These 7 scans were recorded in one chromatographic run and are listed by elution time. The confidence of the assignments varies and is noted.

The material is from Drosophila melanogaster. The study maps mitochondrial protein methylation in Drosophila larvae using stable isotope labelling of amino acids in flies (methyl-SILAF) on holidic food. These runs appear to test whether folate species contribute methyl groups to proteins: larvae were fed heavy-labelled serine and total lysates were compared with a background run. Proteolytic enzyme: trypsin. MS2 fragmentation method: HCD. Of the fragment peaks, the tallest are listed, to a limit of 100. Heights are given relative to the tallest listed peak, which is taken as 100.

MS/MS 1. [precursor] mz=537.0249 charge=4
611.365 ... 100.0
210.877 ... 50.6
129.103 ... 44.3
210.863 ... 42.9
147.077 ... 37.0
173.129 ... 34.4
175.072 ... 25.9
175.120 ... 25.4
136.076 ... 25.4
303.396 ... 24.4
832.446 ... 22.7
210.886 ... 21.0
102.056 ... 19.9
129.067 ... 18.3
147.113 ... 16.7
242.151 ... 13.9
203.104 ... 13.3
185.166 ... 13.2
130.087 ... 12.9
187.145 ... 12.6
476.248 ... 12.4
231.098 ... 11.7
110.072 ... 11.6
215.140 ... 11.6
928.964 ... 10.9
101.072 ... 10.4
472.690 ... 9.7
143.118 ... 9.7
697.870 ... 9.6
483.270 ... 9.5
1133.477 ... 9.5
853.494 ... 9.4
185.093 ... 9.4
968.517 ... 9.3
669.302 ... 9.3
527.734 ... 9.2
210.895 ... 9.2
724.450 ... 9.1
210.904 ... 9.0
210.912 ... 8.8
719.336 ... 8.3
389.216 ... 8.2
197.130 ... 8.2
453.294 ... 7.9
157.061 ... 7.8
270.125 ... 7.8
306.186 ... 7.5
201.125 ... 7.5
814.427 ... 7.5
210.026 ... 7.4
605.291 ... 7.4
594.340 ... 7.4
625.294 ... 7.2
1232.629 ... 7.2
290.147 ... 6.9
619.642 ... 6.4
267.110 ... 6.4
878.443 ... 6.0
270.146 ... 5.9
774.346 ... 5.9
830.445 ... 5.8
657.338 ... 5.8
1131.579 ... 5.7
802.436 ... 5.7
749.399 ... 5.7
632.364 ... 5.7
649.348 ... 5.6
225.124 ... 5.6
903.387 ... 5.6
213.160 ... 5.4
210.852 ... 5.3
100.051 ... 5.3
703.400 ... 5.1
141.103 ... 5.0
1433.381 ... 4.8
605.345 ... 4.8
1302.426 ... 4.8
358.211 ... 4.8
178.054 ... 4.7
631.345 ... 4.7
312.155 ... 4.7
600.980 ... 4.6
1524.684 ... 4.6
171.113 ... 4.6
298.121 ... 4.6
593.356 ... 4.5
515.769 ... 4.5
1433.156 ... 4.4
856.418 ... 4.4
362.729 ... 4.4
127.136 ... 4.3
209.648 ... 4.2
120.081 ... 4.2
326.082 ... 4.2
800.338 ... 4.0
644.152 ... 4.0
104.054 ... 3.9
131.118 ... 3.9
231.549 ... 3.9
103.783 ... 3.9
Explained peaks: 147.113 (y1 +K), 358.211 (y3 +PN), 611.365 (y5 +PR), 306.186 (y5++), 724.450 (y6 +I), 362.729 (y6++), 242.151 (y6+++), 853.494 (y7 +E), 968.517 (y8 +D), 1131.579 (y9 +Y), 1232.629 (y10 +T), 749.399 (y12++ +HK), 878.443 (y14++ +EE), 928.964 (y15++ +T), 619.642 (y15+++), 657.338 (y16+++ +I), 175.072 (b2 +SS), 129.103 (y1-H2O), 130.087 (y1-NH3), 594.340 (y5-NH3), 476.248 (y8-NH3++), 157.061 (b2-H2O), 270.146 (b3-H2O), 147.077 (a2), 102.056 (Imm-E), 110.072 (Imm-H), 136.076 (Imm-Y)
Proposed peptide: SSITEEHKTYDEIPRPNK via the M+1 peak
Match probability: 0.99
Other possibilities: nothing close
Intensity explained: 39%

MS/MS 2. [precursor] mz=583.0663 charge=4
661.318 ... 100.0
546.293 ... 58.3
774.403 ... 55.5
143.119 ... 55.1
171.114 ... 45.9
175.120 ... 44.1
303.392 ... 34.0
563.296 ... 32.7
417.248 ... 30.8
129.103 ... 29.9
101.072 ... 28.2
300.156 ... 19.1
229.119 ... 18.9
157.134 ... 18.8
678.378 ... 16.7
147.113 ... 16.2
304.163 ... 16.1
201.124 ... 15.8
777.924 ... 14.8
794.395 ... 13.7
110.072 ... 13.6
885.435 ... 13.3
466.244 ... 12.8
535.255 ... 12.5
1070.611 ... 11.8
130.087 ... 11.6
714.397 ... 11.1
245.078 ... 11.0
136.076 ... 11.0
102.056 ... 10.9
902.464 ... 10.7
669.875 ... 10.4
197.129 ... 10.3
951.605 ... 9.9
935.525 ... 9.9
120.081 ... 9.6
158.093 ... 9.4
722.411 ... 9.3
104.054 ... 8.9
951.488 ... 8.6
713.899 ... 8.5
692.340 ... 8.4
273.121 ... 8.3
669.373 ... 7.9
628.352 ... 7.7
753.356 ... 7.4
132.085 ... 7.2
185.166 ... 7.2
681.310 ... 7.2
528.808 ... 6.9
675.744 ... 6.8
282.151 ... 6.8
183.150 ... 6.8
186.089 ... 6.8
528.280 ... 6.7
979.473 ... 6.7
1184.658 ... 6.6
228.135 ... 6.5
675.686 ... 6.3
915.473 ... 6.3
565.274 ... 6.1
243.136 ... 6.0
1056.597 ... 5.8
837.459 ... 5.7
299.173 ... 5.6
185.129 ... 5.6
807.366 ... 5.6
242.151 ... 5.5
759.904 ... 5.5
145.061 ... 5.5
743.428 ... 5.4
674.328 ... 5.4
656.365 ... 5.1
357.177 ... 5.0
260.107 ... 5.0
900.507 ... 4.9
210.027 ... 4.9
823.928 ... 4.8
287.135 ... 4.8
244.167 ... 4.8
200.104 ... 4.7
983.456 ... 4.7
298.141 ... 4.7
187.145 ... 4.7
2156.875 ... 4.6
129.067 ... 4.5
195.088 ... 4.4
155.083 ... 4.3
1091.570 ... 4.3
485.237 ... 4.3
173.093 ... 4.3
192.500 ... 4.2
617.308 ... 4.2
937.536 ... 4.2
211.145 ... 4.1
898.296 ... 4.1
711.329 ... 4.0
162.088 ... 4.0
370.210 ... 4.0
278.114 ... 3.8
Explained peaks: 175.120 (y1 +R), 304.163 (y2 +E), 417.248 (y3 +L), 546.293 (y4 +E), 661.318 (y5 +D), 774.403 (y6 +L), 902.464 (y7 +Q), 171.114 (b2 +AV), 300.156 (b3 +E), 1070.611 (b10), 678.378 (b13++ +PTS), 713.899 (b14++ +A), 777.924 (b15++ +Q), 158.093 (y1-NH3), 287.135 (y2-NH3), 528.280 (y4-H2O), 885.435 (y7-NH3), 669.373 (b13-H2O++), 143.119 (a2), 183.150 (int. PI-CO), 197.129 (int. PV), 200.104 (int. AQ), 201.124 (int. VE-CO), 211.145 (int. PI), 229.119 (int. VE), 242.151 (int. QL), 243.136 (int. EL), 245.078 (int. DE), 298.141 (int. EAP), 357.177 (int. QLD), 485.237 (int. PTSAQ), 101.072 (Imm-Q), 102.056 (Imm-E), 110.072 (Imm-H), 669.875 (b13-H2O++ isotope), 714.397 (b14++ isotope)
Proposed peptide: AVEAPIHRPVPTSAQLDELER via the M+1 peak
Match probability: 0.99
Other possibilities: nothing close
Intensity explained: 58%

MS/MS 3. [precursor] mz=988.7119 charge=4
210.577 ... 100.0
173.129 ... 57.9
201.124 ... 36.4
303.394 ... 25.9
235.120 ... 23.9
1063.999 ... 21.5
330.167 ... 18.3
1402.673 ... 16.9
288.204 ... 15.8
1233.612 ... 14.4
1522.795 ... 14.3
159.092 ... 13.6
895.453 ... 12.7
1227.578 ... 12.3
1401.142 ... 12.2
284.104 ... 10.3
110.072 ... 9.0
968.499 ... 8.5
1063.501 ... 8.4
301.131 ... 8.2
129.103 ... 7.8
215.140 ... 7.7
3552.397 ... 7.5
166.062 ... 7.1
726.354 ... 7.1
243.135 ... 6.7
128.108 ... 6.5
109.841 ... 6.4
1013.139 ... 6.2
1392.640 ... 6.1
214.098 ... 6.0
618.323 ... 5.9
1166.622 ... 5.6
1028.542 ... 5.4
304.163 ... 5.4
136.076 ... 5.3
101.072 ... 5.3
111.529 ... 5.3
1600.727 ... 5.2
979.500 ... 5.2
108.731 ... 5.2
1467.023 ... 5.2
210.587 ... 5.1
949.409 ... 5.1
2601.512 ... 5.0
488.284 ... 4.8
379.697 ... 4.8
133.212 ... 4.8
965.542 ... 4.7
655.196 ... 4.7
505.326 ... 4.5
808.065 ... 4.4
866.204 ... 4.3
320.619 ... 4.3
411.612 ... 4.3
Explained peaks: 304.163 (y2 +ER), 726.354 (y6), 968.499 (y8 +NK), 1227.578 (y11 +SGD), 1401.142 (y24++), 201.124 (b2 +TV), 330.167 (b3 +E), 1392.640 (y24-NH3++), 173.129 (a2), 101.072 (Imm-Q), 110.072 (Imm-H), 136.076 (Imm-Y)
Proposed peptide: TVELEEVDPHPQYTYSYDVQDTLSGDNKGHVEER via the M+2 peak
Match probability: 0.60
Other possibilities: nothing close

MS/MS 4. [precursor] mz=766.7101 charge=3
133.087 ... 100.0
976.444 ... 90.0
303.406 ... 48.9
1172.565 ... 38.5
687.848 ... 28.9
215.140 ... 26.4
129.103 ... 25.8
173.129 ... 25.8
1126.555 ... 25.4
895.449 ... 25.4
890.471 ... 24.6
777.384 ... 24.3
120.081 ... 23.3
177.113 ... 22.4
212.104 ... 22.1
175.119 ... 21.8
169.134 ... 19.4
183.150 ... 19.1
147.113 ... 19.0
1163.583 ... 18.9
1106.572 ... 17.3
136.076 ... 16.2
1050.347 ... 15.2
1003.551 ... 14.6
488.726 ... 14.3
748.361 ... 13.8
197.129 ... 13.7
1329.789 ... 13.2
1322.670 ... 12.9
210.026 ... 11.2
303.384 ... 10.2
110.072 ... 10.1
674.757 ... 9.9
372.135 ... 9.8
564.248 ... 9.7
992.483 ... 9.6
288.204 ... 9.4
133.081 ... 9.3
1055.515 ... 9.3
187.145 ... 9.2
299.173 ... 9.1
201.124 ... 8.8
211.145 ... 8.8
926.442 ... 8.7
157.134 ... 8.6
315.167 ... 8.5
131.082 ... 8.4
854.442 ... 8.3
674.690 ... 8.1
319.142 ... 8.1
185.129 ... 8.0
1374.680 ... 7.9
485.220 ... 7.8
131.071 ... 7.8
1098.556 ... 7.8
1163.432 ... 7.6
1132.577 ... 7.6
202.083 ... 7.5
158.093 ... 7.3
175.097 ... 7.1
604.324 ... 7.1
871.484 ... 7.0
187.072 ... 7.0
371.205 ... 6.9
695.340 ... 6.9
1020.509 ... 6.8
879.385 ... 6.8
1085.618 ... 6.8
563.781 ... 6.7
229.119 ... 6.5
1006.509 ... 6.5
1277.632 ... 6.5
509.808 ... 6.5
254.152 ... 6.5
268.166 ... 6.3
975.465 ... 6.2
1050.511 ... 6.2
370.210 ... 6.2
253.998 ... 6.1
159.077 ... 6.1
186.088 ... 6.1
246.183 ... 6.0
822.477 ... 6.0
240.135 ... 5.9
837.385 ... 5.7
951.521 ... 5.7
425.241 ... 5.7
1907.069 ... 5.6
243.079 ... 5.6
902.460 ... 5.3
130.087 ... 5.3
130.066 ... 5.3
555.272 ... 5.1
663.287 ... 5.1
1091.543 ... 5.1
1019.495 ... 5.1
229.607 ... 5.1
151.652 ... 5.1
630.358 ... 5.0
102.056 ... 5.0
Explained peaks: 175.119 (y1 +R), 564.248 (y4 +EEM), 879.385 (y7 +ISD), 976.444 (y8 +P), 488.726 (y8++), 1172.565 (y10 +PV), 201.124 (b2 +SL), 854.442 (b8), 1055.515 (b10 +SN), 1126.555 (b11 +A), 563.781 (b11++), 1322.670 (b13 +PV), 158.093 (y1-NH3), 555.272 (b11-NH3++), 173.129 (a2), 1098.556 (a11), 268.166 (int. APV), 315.167 (int. LSN), 102.056 (Imm-E)
Proposed peptide: SLN[Deamidated]GRDPLSNAPVPISDEEMR
Match probability: 0.25
Other possibilities: SLNGRDPLSN[Deamidated]APVPISDEEMR, probability 0.10

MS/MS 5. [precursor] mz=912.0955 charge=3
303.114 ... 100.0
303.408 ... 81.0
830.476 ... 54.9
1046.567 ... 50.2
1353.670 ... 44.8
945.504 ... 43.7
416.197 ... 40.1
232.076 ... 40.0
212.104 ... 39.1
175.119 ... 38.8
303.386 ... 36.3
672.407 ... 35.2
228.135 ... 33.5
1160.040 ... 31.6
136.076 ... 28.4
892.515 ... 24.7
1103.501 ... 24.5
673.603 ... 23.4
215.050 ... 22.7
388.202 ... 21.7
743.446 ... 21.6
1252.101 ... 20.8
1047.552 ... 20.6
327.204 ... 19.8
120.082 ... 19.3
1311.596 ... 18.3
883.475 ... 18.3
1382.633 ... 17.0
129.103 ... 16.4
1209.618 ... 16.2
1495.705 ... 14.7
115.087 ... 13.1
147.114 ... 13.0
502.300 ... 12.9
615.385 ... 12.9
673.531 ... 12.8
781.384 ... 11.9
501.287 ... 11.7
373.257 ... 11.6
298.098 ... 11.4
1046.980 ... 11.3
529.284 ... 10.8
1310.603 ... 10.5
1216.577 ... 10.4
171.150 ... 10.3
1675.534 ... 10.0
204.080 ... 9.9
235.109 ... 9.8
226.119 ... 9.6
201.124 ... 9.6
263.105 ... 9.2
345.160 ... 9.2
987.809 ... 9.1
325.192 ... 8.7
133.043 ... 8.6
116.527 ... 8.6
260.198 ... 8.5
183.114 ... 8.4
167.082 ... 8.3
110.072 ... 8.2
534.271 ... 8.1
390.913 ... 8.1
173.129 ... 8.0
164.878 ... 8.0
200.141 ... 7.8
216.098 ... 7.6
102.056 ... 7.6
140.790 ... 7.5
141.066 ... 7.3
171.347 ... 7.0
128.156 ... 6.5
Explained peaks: no ion series assigned
Proposed peptide: no peptide assigned

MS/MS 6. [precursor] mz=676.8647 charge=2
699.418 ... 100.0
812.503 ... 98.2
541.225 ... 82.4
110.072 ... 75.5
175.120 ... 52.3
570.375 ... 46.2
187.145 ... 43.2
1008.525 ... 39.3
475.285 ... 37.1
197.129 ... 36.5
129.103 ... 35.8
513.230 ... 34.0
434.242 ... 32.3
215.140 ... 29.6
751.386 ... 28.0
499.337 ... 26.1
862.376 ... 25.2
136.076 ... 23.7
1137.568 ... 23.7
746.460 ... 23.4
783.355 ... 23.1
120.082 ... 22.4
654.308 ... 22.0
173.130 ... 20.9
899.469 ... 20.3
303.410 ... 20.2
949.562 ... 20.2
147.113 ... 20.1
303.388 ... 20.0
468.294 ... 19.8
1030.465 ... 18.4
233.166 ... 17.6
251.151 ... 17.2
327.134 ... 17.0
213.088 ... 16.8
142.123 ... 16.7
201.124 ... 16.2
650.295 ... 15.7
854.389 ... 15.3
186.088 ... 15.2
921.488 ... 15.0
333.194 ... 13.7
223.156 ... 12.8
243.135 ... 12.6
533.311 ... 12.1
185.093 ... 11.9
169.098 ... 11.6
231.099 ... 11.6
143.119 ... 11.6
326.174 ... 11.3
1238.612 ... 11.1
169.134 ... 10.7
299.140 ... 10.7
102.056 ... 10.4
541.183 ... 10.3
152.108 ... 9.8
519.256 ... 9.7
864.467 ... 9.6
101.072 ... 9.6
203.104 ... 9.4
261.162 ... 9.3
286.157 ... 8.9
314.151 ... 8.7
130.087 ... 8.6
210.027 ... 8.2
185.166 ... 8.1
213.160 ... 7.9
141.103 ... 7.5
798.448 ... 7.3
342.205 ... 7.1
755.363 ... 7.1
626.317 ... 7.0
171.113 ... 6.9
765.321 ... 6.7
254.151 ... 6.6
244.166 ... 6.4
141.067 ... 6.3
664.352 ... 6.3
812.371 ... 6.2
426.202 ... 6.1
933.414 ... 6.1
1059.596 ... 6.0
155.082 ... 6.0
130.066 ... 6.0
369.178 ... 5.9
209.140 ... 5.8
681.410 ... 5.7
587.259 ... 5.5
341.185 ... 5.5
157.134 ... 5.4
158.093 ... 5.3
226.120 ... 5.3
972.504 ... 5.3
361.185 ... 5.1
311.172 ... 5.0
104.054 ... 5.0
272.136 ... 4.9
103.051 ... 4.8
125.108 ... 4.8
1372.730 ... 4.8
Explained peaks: 175.120 (y1 +R), 499.337 (y4 +PVK), 570.375 (y5 +A), 699.418 (y6 +E), 812.503 (y7 +L), 949.562 (y8 +H), 475.285 (y8++), 541.225 (b4), 654.308 (b5 +L), 783.355 (b6 +E), 854.389 (b7 +A), 158.093 (y1-NH3), 681.410 (y6-H2O), 513.230 (a4), 626.317 (a5), 755.363 (a6), 102.056 (Imm-E), 110.072 (Imm-H), 120.082 (Imm-F)
Proposed peptide: C[Pyro-carbamidomethyl]FLHLEAPVKR
Match probability: 0.70
Other possibilities: nothing close

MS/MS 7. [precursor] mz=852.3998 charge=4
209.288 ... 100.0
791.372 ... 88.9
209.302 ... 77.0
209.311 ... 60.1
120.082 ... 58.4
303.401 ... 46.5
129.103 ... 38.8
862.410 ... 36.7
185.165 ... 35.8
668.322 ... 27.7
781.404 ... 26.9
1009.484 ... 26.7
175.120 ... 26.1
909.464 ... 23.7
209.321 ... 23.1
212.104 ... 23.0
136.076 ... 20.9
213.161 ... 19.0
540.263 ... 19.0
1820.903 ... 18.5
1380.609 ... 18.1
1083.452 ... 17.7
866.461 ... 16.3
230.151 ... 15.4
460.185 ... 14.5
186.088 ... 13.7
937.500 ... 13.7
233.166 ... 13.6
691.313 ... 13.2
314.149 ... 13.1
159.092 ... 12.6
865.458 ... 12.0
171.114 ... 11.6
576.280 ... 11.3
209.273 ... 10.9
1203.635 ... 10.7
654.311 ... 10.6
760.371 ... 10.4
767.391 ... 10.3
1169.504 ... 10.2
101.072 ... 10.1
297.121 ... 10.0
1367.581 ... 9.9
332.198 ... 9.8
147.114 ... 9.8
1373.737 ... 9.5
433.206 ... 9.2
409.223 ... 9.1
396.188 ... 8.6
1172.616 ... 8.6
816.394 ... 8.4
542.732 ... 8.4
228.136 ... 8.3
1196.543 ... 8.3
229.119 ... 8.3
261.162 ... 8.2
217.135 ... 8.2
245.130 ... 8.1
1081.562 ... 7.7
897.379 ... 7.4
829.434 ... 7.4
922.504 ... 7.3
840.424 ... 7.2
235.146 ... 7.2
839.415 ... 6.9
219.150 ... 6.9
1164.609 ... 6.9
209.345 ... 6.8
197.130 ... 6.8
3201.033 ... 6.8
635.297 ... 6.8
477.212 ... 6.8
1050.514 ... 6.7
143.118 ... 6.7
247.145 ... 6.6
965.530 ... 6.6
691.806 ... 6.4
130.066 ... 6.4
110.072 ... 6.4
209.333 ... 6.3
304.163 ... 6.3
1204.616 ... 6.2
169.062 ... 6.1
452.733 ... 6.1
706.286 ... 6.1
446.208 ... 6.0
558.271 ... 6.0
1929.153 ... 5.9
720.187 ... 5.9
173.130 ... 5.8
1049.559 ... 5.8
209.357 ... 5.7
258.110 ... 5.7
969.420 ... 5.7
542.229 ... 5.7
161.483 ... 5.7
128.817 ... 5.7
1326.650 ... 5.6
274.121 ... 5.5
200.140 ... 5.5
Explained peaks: 175.120 (y1 +R), 304.163 (y2 +E), 433.206 (y3 +E), 791.372 (y6 +PNF), 396.188 (y6++), 862.410 (y7 +A), 1009.484 (y8 +F), 1169.504 (y9 +C[Carbamidomethyl]), 1380.609 (y11 +PN), 897.379 (b9), 1083.452 (b11 +AD), 542.229 (b11++), 1196.543 (b12 +L), 691.313 (b14++ +GQ), 258.110 (int. AAD), 332.198 (int. FIA), 101.072 (Imm-Q), 110.072 (Imm-H), 120.082 (Imm-F), 159.092 (Imm-W), 542.732 (b11++ isotope)
Proposed peptide: WTHAGADSAADLGQVFIAVDPNC[Carbamidomethyl]FAPNFEER via the M+1 peak
Match probability: 0.90
Other possibilities: nothing close
Intensity explained: 27%